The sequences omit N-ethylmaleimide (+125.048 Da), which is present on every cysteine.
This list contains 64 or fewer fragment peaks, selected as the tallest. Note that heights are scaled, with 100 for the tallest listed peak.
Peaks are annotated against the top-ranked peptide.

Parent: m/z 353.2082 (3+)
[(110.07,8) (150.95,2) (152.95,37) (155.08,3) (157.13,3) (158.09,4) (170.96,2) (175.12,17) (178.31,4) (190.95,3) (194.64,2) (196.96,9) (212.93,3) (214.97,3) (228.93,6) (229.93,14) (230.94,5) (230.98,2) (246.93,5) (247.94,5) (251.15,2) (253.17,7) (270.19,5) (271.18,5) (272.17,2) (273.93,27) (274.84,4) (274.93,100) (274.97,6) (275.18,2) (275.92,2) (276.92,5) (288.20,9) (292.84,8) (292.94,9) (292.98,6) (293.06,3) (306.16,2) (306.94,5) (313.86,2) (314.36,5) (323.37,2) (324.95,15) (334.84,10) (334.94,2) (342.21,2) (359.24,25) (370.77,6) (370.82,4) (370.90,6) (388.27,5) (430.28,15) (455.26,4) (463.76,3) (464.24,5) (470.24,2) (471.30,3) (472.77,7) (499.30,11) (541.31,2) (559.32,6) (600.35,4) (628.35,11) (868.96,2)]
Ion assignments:
175.12	y1
288.20	y2
359.24	y3
430.28	y4
559.32	y5
472.77	y8++
270.19	b2
499.30	b4
628.35	b5
158.09	y1-NH3
271.18	y2-NH3
342.21	y3-NH3
541.31	y5-H2O
463.76	y8-H2O++
253.17	b2-NH3
306.16	b5-NH3++
471.30	a4
600.35	a5
Shortlist:
1) IRTQEAAIR, 99%
Modified residues: none | Elemental formula: C44H80N16O14 | Share of listed intensity explained: 27% | Observed mass: 1056.603 Da

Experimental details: Organisms in this study: Yarrowia lipolytica and Rhodotorula toruloides. Conditions of this sample: strain: IFO0880; material: cells; method: label-free data-dependent acquisition, Orbitrap Fusion Lumos. The protease used was trypsin. Fragment ions were generated by HCD.